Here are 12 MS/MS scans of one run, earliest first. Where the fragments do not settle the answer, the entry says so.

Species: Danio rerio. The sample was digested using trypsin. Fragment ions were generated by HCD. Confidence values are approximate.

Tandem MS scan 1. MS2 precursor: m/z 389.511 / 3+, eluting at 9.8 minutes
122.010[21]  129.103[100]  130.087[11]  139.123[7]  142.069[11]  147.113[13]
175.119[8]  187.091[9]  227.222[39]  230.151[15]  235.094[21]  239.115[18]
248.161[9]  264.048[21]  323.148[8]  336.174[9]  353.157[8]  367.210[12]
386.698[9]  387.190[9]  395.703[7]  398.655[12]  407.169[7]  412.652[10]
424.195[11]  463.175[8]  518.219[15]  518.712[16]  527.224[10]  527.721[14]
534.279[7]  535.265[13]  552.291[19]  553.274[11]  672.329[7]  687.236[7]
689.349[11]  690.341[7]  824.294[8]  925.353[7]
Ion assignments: 129.103 is y1-H2O, 235.094 is a2, 552.291 is y5, 518.712 is y9-NH3²⁺, 230.151 is y2, 518.219 is y9-H2O²⁺, 147.113 is y1, 535.265 is y5-NH3, 367.210 is y3, 424.195 is internal NTHA, 130.087 is y1-NH3, 689.349 is y6, 527.224 is y9²⁺, 336.174 is y6-H2O²⁺, 387.190 is y7-NH3²⁺, 386.698 is y7-H2O²⁺, 323.148 is internal HAN, 353.157 is internal NTH, 534.279 is y5-H2O, 672.329 is y6-NH3, 395.703 is y7²⁺
Call: LC[+45.9877]NTHANHT[-18.0106]K (confidence 35%) or other (confidence 65%)
Measured neutral mass: 1165.511 Da

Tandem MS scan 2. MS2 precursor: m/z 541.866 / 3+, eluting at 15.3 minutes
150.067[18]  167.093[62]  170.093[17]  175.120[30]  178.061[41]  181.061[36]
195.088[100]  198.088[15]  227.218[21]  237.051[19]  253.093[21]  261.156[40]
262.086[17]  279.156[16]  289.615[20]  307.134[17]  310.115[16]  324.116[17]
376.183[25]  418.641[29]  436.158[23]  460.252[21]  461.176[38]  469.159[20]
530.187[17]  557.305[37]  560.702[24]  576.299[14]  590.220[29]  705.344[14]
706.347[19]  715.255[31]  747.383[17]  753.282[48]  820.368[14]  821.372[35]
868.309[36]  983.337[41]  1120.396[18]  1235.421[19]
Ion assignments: 195.088 is b2, 167.093 is a2, 753.282 is y5, 983.337 is y7, 461.176 is y3, 868.309 is y6, 715.255 is y11²⁺, 175.120 is y1, 590.220 is y4, 560.702 is y8²⁺, 436.158 is b8²⁺, 253.093 is internal HD, 1235.421 is y9, 1120.396 is y8, 324.116 is y2, 310.115 is internal GHD
Call: GHGHDHDDYEHC[+45.9877]R (confidence 90%)
Measured neutral mass: 1622.576 Da

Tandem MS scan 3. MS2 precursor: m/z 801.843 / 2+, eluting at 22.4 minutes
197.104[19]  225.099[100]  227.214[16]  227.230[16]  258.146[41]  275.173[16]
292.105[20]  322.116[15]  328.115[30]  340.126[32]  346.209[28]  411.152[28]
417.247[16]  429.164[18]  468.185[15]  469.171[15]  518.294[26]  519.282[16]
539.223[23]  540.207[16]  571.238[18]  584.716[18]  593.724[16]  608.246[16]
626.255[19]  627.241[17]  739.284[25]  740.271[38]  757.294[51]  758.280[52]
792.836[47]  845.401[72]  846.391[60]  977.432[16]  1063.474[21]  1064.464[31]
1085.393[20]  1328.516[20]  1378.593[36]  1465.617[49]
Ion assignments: none
Call: no reliable match
Measured neutral mass: 1601.671 Da

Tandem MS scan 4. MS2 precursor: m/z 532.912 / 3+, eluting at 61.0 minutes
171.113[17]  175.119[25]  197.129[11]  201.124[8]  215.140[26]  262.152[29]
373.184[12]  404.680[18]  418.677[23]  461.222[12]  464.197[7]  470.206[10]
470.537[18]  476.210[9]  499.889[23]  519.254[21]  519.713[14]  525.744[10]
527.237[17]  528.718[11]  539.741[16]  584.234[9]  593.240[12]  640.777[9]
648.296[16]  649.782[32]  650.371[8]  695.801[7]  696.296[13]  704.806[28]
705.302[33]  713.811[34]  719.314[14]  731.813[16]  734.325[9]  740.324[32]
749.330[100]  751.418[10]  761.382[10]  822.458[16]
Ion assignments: 749.330 is y12²⁺, 713.811 is y11²⁺, 705.302 is y11-NH3²⁺, 649.782 is y10²⁺, 740.324 is y12-H2O²⁺, 262.152 is y2, 704.806 is y11-H2O²⁺, 175.119 is y1, 499.889 is y12³⁺, 519.254 is y4, 171.113 is b2, 527.237 is parent-NH3³⁺, 648.296 is y5, 519.713 is y8-H2O²⁺, 593.240 is y9²⁺, 373.184 is y3-H2O, 528.718 is y8²⁺, 761.382 is y6, 640.777 is y10-H2O²⁺, 584.234 is y9-H2O²⁺, 476.210 is y11³⁺
Call: VAQLEEQLEQESR with a calcium ion in place of two protons (+37.947 Da) (unlocalised) (confidence 90%)
Taxon: Danio rerio; Measured neutral mass: 1595.714 Da

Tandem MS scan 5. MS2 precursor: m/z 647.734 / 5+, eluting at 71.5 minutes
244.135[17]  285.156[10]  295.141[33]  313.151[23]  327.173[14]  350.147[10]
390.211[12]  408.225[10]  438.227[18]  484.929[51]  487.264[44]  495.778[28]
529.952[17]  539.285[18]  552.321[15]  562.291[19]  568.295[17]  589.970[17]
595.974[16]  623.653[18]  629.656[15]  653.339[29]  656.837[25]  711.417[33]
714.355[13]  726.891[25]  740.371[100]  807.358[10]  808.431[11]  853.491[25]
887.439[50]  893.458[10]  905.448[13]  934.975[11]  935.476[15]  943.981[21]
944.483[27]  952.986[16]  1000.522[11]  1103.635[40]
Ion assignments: 740.371 is y8-H2O, 484.929 is b13³⁺, 887.439 is y9-H2O, 487.264 is y5, 1103.635 is b10, 711.417 is b6, 653.339 is y7-H2O, 495.778 is b9²⁺, 944.483 is b17-H2O²⁺ isotope, 853.491 is b8, 656.837 is y14-H2O²⁺, 726.891 is b13²⁺, 313.151 is internal TPGG, 943.981 is b17-H2O²⁺, 539.285 is b14³⁺, 244.135 is y5²⁺, 568.295 is b15³⁺, 952.986 is b17²⁺, 552.321 is b10²⁺, 327.173 is y7-H2O²⁺, 905.448 is y9, 390.211 is y4, 808.431 is b14²⁺, 1000.522 is y10-H2O, 893.458 is b16-H2O²⁺, 350.147 is internal PHD
Call: RVILNDAAHLPHDYSTTPGGTLFST(-18.01)TPGGTR (confidence 20%) or RVILNDAAHLPHDYSTTPGGTLFSTT(-18.01)PGGTR (confidence 20%) or other (confidence 60%)
Measured neutral mass: 3233.634 Da

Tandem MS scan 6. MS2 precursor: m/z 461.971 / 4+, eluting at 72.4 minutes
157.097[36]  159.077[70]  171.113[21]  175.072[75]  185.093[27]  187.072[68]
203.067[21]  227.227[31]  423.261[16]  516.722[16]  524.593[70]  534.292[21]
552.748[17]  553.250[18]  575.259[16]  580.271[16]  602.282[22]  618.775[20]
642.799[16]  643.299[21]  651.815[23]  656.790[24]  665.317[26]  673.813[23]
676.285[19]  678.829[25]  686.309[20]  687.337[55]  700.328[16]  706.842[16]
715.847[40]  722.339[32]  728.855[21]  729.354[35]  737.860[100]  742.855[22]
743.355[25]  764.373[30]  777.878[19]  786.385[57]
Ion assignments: 737.860 is y13²⁺, 175.072 is internal DS-CO, 159.077 is a2, 187.072 is b2, 786.385 is y14²⁺, 687.337 is y12²⁺, 157.097 is internal SP-CO, 729.354 is y13-H2O²⁺ isotope, 185.093 is internal SP, 678.829 is y12-NH3²⁺, 651.815 is y11²⁺, 602.282 is y10²⁺, 643.299 is y11-NH3²⁺, 534.292 is y4-NH3, 171.113 is internal AV, 203.067 is internal DS, 728.855 is y13-H2O²⁺, 777.878 is y14-NH3²⁺, 553.250 is y9²⁺ isotope, 552.748 is y9²⁺, 423.261 is y3
Call: ADSPTAVVTTSPEQYIK and a calcium ion in place of two protons (+37.947 Da), position not fixed by the fragments (confidence 90%)
Taxon: Danio rerio; Measured neutral mass: 1843.855 Da

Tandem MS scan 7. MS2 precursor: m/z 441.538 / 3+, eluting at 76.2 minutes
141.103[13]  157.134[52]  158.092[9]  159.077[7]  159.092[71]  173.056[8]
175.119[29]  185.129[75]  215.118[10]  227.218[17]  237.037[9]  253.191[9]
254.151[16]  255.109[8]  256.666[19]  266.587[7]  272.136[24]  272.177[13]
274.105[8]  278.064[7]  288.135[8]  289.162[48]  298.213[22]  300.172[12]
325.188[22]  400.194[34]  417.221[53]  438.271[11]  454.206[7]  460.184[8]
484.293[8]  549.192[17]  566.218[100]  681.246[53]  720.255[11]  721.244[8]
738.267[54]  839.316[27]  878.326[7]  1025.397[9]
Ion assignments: 566.218 is y4, 185.129 is b2, 159.092 is imm(W), 738.267 is y6, 681.246 is y5, 417.221 is y3, 157.134 is a2, 289.162 is y2, 400.194 is y3-NH3, 175.119 is y1, 839.316 is y7, 272.136 is y2-NH3, 298.213 is b3, 549.192 is y4-NH3, 272.177 is internal IW-CO, 300.172 is internal IW, 158.092 is y1-NH3, 1025.397 is y8, 460.184 is internal WTGN[+0.9840], 288.135 is internal WT, 484.293 is b4, 173.056 is internal GN[+0.9840], 274.105 is internal TGN[+0.9840], 721.244 is y6-NH3, 159.077 is internal TG, 278.064 is internal C[+45.9877]Q
Call: IAIWTGN[+0.9840]C[+45.9877]QNR (confidence 90%)
Taxon: Danio rerio; Measured neutral mass: 1321.592 Da

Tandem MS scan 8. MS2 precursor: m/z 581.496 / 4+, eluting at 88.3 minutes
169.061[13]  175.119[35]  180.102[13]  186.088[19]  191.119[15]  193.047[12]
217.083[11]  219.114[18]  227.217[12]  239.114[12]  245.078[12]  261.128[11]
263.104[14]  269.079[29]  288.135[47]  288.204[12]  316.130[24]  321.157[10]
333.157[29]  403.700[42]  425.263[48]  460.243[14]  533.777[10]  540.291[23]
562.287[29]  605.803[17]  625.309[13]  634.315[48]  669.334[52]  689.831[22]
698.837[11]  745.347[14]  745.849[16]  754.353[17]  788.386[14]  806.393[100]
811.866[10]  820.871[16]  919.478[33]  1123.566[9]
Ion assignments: none
Call: no peptide assigned
Measured neutral mass: 2321.955 Da

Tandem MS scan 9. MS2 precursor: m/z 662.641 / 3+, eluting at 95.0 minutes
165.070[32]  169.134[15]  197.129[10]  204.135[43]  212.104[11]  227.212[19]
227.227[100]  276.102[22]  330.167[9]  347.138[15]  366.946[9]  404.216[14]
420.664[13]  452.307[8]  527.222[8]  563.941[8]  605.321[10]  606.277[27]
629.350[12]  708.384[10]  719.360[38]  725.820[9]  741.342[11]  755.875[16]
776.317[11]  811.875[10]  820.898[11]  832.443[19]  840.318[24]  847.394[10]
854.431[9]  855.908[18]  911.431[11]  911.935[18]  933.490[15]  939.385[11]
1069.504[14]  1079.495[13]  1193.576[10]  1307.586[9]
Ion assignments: 204.135 is y2, 719.360 is y7, 606.277 is y6, 840.318 is b7, 276.102 is b2, 832.443 is y8, 855.908 is y16²⁺, 911.935 is y17-NH3²⁺ isotope, 755.875 is y14²⁺, 933.490 is y9, 347.138 is b3, 404.216 is y4, 911.431 is y17-NH3²⁺, 212.104 is b2-CH4SO, 939.385 is b8, 776.317 is b7-CH4SO, 847.394 is y16-NH3²⁺, 811.875 is y15-NH3²⁺
Call: M(+15.99)QAELDNVNTLLSDAEGK with a sodium ion in place of a proton (+21.982 Da); the site is not settled (confidence 90%)
Taxon: Danio rerio; Measured neutral mass: 1984.901 Da

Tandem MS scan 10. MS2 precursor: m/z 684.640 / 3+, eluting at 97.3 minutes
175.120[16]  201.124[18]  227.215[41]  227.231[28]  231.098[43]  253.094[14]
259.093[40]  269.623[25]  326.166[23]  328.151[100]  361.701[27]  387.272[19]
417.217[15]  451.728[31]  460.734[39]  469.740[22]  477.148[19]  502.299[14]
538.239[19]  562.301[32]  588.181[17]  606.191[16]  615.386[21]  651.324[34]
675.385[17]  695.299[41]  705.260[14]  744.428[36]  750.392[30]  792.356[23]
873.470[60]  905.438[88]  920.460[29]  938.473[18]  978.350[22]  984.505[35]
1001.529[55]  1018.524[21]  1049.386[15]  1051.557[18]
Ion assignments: 328.151 is y3, 905.438 is b8, 231.098 is y2, 562.301 is b5, 1018.524 is b9, 477.148 is y4, 675.385 is b6, 588.181 is y5-H2O, 606.191 is y5, 705.260 is y6
Call: LPHDVIDDINSGAVEC[+45.9877]PT[-18.0106]E (confidence 25%) or LPHDVIDDINSGAVEC[+45.9877]PTE[-18.0106] (confidence 10%) or other (confidence 65%)
Measured neutral mass: 2050.898 Da

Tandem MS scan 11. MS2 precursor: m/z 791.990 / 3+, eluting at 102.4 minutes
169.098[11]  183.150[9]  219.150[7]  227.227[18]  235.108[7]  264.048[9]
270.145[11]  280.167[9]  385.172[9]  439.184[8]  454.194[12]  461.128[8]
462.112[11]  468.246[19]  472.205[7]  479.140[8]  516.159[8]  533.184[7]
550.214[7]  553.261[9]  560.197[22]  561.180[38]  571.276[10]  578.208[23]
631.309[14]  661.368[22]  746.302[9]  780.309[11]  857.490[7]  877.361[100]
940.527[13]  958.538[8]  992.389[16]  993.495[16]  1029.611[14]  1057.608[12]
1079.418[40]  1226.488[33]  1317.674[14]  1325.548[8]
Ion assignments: 877.361 is y7, 1079.418 is y9, 561.180 is b5-NH3, 1226.488 is y10, 578.208 is b5, 560.197 is b5-H2O, 468.246 is y4, 992.389 is y8, 631.309 is y5, 169.098 is internal PA, 780.309 is y6, 270.145 is internal PAT, 462.112 is b4-NH3, 571.276 is internal PATN[+0.9840]SV, 746.302 is b7, 385.172 is internal PATN[+0.9840], 264.048 is internal C[+45.9877]N, 461.128 is b4-H2O, 479.140 is b4, 439.184 is y7²⁺, 1325.548 is y11, 550.214 is a5, 235.108 is internal FS, 472.205 is internal PATN[+0.9840]S
Call: QSC[+45.9877]NVPATN[+0.9840]SVFSDPC[+45.9877]YGTYK (confidence 85%) or other (confidence 15%)
Measured neutral mass: 2372.948 Da

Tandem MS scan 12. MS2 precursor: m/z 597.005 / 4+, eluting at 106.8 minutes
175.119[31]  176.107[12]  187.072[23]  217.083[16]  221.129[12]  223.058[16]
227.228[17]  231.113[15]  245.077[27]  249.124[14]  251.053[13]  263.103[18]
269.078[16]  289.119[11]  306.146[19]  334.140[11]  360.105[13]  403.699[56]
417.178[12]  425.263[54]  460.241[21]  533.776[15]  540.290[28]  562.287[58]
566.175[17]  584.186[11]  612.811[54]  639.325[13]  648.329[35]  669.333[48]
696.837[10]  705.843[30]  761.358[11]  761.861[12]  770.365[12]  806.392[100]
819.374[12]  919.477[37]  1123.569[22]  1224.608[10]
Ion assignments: 806.392 is y6, 562.287 is y9²⁺, 403.699 is y6²⁺, 612.811 is y10²⁺, 425.263 is y3, 669.333 is y5, 919.477 is y7, 648.329 is y11²⁺, 175.119 is y1, 705.843 is y12²⁺, 540.290 is y4, 245.077 is internal DE, 187.072 is b2, 1123.569 is y9, 460.241 is y7²⁺, 306.146 is a3, 263.103 is internal FD, 566.175 is b5-H2O, 223.058 is internal TC[+45.9877]-CO, 217.083 is internal DE-CO, 231.113 is internal FT-H2O, 533.776 is y8²⁺, 249.124 is internal FT, 639.325 is y11-H2O²⁺, 251.053 is internal TC[+45.9877], 360.105 is internal DED, 417.178 is b4-H2O, 761.861 is y13-H2O²⁺ isotope, 770.365 is y13²⁺, 221.129 is internal FT-CO, 584.186 is b5, 761.358 is y13-H2O²⁺, 334.140 is b3, 696.837 is y12-H2O²⁺, 1224.608 is y10
Call: N[+0.9840]AFTC[+45.9877]FDEDATGFIHEDHLR (confidence 90%)
Taxon: Danio rerio; Measured neutral mass: 2383.991 Da